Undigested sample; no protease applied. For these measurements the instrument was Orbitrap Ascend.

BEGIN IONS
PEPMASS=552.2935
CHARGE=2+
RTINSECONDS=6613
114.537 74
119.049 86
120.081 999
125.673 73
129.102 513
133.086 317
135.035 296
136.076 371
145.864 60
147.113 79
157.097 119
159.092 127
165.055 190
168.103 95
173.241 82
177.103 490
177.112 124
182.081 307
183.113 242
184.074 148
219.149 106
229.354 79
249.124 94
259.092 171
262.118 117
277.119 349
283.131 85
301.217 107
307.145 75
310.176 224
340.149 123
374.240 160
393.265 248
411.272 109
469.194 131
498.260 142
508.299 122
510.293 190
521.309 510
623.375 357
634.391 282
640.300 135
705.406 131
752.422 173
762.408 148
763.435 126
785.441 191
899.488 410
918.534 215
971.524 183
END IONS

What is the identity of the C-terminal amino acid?
Y = tyrosine.

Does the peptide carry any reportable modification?
No, nothing to report.

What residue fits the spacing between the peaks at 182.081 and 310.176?
The separation is 128.095, consistent with lysine (K) at residue mass 128.095.

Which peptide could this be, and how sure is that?
- GFFEISIKY: 0.99

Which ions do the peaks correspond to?
y1 182.08
y2 310.18
y4 510.29
y5 623.38
y6 752.42
y7 899.49
a2 177.10
immonium F 120.08
immonium Y 136.08

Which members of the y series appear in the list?
y1, y2, y4, y5, y6 and y7.

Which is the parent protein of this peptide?
Protein furry homolog (FRY, Q5TBA9), residues 8 to 16.

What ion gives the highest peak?
What appears at m/z 120.081 is immonium F, namely the immonium ion of phenylalanine.